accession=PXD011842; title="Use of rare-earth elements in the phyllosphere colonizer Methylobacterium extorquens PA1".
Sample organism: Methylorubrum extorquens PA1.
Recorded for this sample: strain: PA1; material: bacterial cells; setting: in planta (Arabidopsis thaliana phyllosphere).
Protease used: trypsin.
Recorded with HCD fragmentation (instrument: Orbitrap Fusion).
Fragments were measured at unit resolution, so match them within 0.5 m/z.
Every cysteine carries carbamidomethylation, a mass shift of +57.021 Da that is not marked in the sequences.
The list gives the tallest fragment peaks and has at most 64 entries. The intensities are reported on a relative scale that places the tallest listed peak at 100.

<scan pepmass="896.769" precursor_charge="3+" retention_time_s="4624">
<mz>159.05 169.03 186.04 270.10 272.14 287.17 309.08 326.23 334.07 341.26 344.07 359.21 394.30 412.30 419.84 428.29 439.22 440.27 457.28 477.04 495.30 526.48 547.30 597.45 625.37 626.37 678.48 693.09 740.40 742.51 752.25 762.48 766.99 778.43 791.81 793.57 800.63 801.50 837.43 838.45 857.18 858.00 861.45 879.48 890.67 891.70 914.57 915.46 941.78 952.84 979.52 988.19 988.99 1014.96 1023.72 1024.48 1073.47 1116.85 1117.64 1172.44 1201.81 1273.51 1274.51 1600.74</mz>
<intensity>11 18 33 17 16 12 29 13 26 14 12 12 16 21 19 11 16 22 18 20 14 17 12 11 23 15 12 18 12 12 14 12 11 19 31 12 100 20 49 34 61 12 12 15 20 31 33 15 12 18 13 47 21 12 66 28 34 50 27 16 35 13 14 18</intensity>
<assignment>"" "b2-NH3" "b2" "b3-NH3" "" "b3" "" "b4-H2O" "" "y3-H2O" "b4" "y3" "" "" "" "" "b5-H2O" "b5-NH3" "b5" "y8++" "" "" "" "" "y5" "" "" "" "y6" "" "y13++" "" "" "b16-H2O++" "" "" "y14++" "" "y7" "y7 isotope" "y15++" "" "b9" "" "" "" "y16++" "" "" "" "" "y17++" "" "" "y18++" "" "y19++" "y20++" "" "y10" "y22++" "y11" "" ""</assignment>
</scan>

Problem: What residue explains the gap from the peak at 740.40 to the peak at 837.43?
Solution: A difference of 97.03 is observed; it matches proline (P), residue mass 97.05.

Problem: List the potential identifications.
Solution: GQTGLSVAFDLPTQTGYDPDHELAR
ID confidence: 99%

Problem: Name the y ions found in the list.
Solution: y3, y5, y6, y7, y8, y10, y11, y13, y14, y15, y16, y17, y18, y19, y20 and y22.